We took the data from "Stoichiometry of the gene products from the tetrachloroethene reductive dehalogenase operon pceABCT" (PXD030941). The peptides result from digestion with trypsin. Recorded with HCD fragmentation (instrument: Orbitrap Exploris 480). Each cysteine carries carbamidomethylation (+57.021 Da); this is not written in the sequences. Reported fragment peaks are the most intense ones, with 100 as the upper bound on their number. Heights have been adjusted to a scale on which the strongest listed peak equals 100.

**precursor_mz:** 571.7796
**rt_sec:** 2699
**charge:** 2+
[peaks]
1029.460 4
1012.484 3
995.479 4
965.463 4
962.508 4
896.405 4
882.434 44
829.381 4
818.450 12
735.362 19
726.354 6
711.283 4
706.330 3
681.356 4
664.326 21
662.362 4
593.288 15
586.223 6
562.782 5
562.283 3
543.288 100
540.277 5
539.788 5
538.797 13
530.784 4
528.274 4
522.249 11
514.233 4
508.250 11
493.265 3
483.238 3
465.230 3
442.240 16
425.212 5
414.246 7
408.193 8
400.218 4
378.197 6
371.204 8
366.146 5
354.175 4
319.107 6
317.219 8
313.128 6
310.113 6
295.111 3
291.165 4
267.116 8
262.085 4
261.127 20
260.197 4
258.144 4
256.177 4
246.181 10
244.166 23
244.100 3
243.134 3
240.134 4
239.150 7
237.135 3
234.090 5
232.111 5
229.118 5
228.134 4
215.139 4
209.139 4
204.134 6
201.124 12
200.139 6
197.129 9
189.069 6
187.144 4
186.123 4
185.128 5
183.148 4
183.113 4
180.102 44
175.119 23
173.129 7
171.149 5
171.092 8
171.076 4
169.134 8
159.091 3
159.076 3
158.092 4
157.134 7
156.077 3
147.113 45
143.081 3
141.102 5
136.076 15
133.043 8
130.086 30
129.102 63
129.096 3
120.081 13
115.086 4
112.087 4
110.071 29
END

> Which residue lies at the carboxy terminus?
Lysine, symbol K.

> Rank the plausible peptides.
IM(+15.99)FAAAGSSSGK (99%)

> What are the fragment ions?
y1 (147.113), y2 (204.134), y3 (291.165), y4 (378.197), y5 (465.230), y6 (522.249), y7 (593.288), y8 (664.326), y9 (735.362), y10 (882.434), y11 (1029.460), b2 (261.127), b3 (408.193), y1-H2O (129.102), y1-NH3 (130.086), y2-H2O (186.123), y11-CH4SO (965.463), b2-CH4SO (197.129), precursor-H2O(2+) (562.782), int M(+15.99)FA (366.146), F immonium (120.081)